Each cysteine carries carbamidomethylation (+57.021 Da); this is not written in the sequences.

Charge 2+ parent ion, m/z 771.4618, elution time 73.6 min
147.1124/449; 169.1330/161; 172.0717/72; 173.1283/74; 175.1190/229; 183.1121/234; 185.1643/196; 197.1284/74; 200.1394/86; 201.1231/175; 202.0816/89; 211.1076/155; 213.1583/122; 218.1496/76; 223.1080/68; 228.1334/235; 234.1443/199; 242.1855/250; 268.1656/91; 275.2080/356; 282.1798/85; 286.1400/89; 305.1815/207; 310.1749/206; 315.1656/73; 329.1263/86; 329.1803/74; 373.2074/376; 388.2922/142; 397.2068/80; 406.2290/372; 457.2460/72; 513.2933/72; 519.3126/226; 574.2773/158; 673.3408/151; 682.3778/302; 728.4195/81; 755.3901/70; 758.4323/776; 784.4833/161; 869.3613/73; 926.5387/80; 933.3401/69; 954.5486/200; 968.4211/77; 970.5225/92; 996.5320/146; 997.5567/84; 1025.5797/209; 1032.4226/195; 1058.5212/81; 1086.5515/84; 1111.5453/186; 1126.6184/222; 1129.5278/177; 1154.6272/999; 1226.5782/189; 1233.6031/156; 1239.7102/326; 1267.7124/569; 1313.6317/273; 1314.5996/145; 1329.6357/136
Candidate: RNVIFQPVAELKK - 99%
Chemical formula: C71H120N20O18; Theoretical neutral mass: 1540.9089 Da; Error: +0.1 ppm; Share of listed intensity explained: 37%; Cleavages seen: 6 of 12; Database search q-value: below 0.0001; Source protein: ATP-dependent 6-phosphofructokinase, platelet type (PFKP, Q01813)
Assignments:
| m/z | ion |
|---|---|
| 147.1124 | y_1 |
| 275.2080 | y_2 |
| 388.2922 | y_3 |
| 784.4833 | y_7 |
| 758.4323 | b_6 |
| 954.5486 | b_8 |
| 1025.5797 | b_9 |
| 513.2933 | b_9 2+ |
| 1154.6272 | b_10 |
| 1267.7124 | b_11 |
| 1239.7102 | a_11 |
| 268.1656 | int. PVA |
| 397.2068 | int. PVAE |

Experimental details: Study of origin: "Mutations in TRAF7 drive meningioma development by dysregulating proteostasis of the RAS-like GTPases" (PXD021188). The sample was taken from Homo sapiens. Sample details: material: primary meningeal cells; extract: tryptic digest, total proteome. The digesting enzyme was trypsin. MS/MS acquired on Q Exactive HF.